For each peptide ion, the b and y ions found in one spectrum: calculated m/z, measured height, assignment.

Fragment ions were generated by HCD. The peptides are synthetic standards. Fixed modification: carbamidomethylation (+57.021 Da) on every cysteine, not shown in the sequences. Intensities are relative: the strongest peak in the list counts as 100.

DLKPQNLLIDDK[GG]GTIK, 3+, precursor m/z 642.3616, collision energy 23
147.11 13 y1
229.12 10 b2
260.20 5 y2
330.71 5 y5++
348.69 16 b6++
357.21 7 b3
388.22 6 y6++
405.23 52 b7++
418.27 15 y4
445.73 14 y7++
461.77 30 b8++
502.27 42 y8++
518.31 9 b9++
558.82 15 y9++
575.83 6 b10++
633.34 12 b11++
660.40 11 y5
696.37 44 b6
754.41 5 b12++
775.43 18 y6
784.94 72 y13++
809.45 61 b7
833.44 9 b14++
848.98 18 y14++
889.99 14 b15++
890.46 100 y7
922.54 48 b8
1003.54 98 y8
1035.62 6 b9
1116.63 25 y9
1150.65 4 b10

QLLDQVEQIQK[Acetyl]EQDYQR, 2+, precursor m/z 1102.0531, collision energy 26
175.12 11 y1
242.15 19 b2
303.18 15 y2
355.23 15 b3
466.24 20 y3
470.26 20 b4
598.32 13 b5
697.39 15 b6
709.33 33 y5
826.43 15 b7
838.37 49 y6
924.94 2 y14++
954.49 19 b8
981.48 7 y15++
1008.47 58 y7
1067.57 18 b9
1136.53 100 y8
1195.63 9 b10
1249.62 48 y9
1365.74 7 b11
1377.68 43 y10
1494.78 6 b12
1506.72 70 y11
1605.79 26 y12
1733.85 9 y13
1848.87 11 y14

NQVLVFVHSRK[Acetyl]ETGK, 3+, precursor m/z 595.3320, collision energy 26
147.11 1 y1
243.11 31 b2
305.18 2 y3
342.18 12 b3
455.26 2 b4
492.76 2 y8++
542.30 3 y9++
615.83 18 y10++
665.37 30 y11++
721.91 85 y12++
771.44 100 y13++
835.47 3 y14++
847.46 2 y7
984.52 2 y8

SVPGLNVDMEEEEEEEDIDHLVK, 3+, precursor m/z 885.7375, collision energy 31
147.11 100 y1
187.11 41 b2
246.18 30 y2
359.27 40 y3
496.32 89 y4
549.28 14 y9++
611.35 60 y5
678.32 16 y11++
724.44 43 y6
807.36 14 y13++
839.46 71 y7
871.88 21 y14++
937.40 17 y15++
968.50 86 y8
994.92 19 y16++
1044.45 29 y17++
1097.55 78 y9
1186.53 16 y20++
1226.59 76 y10
1235.05 33 y21++
1355.63 41 y11
1484.68 21 y12
1613.72 17 y13
1742.76 16 y14

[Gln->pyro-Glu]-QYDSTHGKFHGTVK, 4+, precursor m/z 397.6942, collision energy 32
147.11 81 y1
246.18 19 y2
271.16 34 y5++
275.10 41 b2
337.52 84 y9+++
344.69 13 y6++
347.23 9 y3
371.21 40 y10+++
400.22 60 y11+++
404.25 58 y4
437.25 56 y8++
438.56 100 y12+++
505.78 94 y9++
541.31 38 y5
556.30 34 y10++
599.82 17 y11++
657.33 15 y12++
688.38 24 y6
873.49 25 y8

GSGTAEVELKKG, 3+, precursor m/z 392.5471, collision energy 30
145.06 100 b2
204.13 65 y2
223.16 26 y4++
332.23 64 y3
337.22 33 y6++
401.74 18 y7++
437.26 95 y8++
445.31 42 y4
487.78 51 y9++
516.29 61 y10++
574.36 74 y5
673.42 71 y6
802.47 47 y7
873.50 34 y8